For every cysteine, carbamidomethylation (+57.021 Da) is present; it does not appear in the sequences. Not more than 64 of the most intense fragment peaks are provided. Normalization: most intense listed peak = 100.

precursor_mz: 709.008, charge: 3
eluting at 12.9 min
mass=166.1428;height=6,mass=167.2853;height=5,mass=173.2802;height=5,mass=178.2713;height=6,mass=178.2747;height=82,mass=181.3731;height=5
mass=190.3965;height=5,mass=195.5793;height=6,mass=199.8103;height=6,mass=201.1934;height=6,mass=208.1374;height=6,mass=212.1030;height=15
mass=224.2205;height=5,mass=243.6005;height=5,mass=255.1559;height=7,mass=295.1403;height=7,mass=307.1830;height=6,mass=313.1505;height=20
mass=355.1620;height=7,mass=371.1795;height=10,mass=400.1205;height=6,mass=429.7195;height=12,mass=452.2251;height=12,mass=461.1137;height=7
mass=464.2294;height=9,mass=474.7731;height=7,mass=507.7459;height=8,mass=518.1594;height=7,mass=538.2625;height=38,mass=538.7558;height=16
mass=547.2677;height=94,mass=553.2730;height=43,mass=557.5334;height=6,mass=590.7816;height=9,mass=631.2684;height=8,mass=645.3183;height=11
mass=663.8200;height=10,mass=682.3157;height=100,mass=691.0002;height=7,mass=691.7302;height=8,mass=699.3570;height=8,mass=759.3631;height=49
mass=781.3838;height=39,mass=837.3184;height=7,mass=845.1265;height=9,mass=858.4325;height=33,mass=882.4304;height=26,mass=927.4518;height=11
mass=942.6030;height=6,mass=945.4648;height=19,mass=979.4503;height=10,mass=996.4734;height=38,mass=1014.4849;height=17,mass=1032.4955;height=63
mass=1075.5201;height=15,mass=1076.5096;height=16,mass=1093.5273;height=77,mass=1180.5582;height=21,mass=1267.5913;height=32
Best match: KVNDSTNVSSPNTVETYNR - 99%
Mods: none
Elemental formula: C87H141N27O35
Calculated mass: 2124.0083 Da
Matched intensity: 78%
Protein: DNA replication regulator SLD3 (SLD3, P53135)
Species: Saccharomyces cerevisiae
Order not fixed by the main ion series: K1-T6, Y17-R19
Peaks accounted for: y3 at 452.2251 | y4 at 553.2730 | y5 at 682.3157 | y6 at 781.3838 | y7 at 882.4304 | y8 at 996.4734 | y9 at 1093.5273 | y9²⁺ at 547.2677 | y10 at 1180.5582 | y10²⁺ at 590.7816 | y11 at 1267.5913 | b6 at 645.3183 | b7 at 759.3631 | b8 at 858.4325 | b8²⁺ at 429.7195 | b9 at 945.4648 | b10 at 1032.4955 | y8-NH3 at 979.4503 | y9-H2O at 1075.5201 | y9-NH3 at 1076.5096 | y9-H2O²⁺ at 538.2625 | y9-NH3²⁺ at 538.7558 | b7-H2O²⁺ at 371.1795 | b9-H2O at 927.4518 | b9-H2O²⁺ at 464.2294 | b10-H2O at 1014.4849 | b10-H2O²⁺ at 507.7459 | b13-H2O²⁺ at 663.8200 | internal PN at 212.1030 | internal PNT-H2O at 295.1403 | internal PNT at 313.1505

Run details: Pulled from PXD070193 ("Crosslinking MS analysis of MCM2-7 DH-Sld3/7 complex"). Source organism: Saccharomyces cerevisiae. Conditions of this sample: run type: fraction series; material: purified MCM2-7 double hexamer-Sld3/Sld7 protein complex; treatment: BS3 crosslinking; dose: 5 mM BS3; extract: tryptic peptides, size exclusion enriched crosslinked peptides; fraction: SEC fraction 6. Digestion was done with trypsin. The measurements were made on Orbitrap Fusion Lumos.